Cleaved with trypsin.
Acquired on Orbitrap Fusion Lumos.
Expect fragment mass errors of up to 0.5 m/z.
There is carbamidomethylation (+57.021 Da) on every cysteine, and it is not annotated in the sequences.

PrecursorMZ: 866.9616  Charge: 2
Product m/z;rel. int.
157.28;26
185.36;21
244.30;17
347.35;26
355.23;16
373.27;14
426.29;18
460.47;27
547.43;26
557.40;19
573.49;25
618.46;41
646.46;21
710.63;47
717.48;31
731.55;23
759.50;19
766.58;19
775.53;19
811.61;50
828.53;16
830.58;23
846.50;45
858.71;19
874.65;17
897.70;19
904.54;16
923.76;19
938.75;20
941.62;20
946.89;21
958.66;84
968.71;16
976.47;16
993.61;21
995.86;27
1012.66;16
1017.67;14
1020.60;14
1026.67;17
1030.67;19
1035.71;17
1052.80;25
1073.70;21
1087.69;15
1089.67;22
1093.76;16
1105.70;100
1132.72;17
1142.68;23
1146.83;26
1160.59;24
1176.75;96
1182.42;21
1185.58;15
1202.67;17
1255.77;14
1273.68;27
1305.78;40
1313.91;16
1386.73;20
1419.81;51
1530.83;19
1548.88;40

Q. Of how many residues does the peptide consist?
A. Residues: 15.

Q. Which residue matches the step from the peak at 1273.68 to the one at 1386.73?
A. The gap amounts to 113.05; the matching residue is leucine or isoleucine (L/I) at residue mass 113.08.

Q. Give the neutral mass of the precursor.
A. Result 1731.909 Da; calc: (m/z − 1.00728) × 2.

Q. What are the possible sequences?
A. AIENEAFFTHIISLK
Conf.: 90%
Could also be: none

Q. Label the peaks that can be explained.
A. 157.28 = a2, 347.35 = y3, 460.47 = y4, 557.40 = b5, 573.49 = y5, 710.63 = y6 or y12^2, 775.53 = b7, 811.61 = y7, 904.54 = b8-18, 941.62 = y8-17, 958.66 = y8, 1087.69 = y9-18, 1105.70 = y9, 1142.68 = b10-18, 1160.59 = b10, 1176.75 = y10, 1255.77 = b11-18, 1273.68 = b11, 1305.78 = y11, 1386.73 = b12, 1419.81 = y12, 1530.83 = y13-18, 1548.88 = y13

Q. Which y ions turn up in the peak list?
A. y3, y4, y5, y7, y8, y9, y10, y11, y12 and y13.